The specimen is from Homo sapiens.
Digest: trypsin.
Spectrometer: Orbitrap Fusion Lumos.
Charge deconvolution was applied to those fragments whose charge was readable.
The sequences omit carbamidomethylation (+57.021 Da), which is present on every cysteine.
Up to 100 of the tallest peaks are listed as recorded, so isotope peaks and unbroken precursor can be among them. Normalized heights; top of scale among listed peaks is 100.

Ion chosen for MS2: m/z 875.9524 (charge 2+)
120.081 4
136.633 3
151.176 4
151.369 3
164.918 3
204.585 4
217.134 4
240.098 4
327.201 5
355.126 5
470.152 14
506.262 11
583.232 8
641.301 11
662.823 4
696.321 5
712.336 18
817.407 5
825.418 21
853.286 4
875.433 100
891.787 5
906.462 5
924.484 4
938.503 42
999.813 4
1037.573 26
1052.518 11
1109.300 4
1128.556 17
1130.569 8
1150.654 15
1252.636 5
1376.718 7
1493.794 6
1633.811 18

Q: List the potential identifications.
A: EQDDLLVLLADQDQK[Label:13C(6)15N(2)] (confident, 99%)

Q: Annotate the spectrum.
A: y5+ 641.301; y6+ +A 712.336; y7+ +L 825.418; y8+ +L 938.503; y9+ +V 1037.573; y10+ +L 1150.654; y13+ +DDL 1493.794; b2-H2O+ 240.098; b3-H2O+ 355.126; b4-H2O+ 470.152; b5-H2O+ 583.232; b6-H2O+ 696.321

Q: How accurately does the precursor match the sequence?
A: The error is +1.5 ppm, given a calculated m/z of 875.9511.